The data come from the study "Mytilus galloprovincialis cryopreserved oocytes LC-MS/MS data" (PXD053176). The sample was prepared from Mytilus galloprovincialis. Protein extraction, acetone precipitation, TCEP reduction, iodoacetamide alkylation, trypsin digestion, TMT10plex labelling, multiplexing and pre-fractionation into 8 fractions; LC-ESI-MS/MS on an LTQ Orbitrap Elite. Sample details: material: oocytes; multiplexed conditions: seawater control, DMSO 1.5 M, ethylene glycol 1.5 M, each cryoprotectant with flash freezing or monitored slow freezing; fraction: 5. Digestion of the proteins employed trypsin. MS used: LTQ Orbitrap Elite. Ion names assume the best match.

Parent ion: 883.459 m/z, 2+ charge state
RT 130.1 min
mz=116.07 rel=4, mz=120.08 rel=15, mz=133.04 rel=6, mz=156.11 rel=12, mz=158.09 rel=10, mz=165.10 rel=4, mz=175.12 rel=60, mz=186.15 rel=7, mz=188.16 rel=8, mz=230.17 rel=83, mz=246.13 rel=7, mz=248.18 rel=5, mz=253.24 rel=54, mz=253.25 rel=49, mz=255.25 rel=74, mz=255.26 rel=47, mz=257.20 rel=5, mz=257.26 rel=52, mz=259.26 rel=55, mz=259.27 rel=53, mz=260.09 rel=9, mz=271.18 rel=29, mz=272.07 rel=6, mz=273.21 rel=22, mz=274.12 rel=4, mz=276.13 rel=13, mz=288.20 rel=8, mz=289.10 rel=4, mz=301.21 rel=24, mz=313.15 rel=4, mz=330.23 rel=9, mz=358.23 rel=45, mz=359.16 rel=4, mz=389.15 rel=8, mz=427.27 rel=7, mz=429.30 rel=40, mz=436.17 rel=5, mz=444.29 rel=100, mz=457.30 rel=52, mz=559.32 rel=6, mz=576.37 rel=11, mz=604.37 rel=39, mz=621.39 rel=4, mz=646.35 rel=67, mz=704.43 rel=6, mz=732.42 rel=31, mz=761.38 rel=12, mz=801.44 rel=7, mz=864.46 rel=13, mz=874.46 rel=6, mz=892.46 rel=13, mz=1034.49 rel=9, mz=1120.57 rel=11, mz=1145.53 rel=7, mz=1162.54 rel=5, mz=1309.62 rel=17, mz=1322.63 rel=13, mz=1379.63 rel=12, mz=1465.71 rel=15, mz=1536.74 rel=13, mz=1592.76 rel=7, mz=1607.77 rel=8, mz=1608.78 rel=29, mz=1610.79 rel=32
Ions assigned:
mz,ion
120.08,immonium F
133.04,immonium C(cam)
158.09,y(1)-NH3
175.12,y(1)
230.17,whole tag
246.13,int C[Carbamidomethyl]I-CO
260.09,int SN[Deamidated]G
271.18,y(2)-NH3
273.21,a(1)
274.12,int C[Carbamidomethyl]I
276.13,int FQ
288.20,y(2)
289.10,int QC[Carbamidomethyl]
301.21,b(1)
330.23,a(2)
358.23,b(2)
359.16,int SN[Deamidated]GV
389.15,int C[Carbamidomethyl]ID
427.27,y(4)-NH3
429.30,a(3)
436.17,int FQC[Carbamidomethyl]
444.29,y(4)
457.30,b(3)
559.32,y(5)
576.37,a(4)
604.37,b(4)
646.35,y(6)
704.43,a(5)
732.42,b(5)
761.38,y(7)
864.46,a(6)
874.46,y(8)
892.46,b(6)
1034.49,y(9)
1120.57,b(8)
1145.53,y(10)-NH3
1309.62,y(11)
1322.63,b(10)
1465.71,y(13)
Matches:
1) [TMT6plex]-AGVFQC[Carbamidomethyl]IDSN[Deamidated]GVIR (confident)
PTMs: a TMT 6/10/11-plex tag on the N-terminus, carbamidomethylation on C6 and deamidation on N10
Intensity explained: 60%
Backbone bonds with an ion: 12 of 13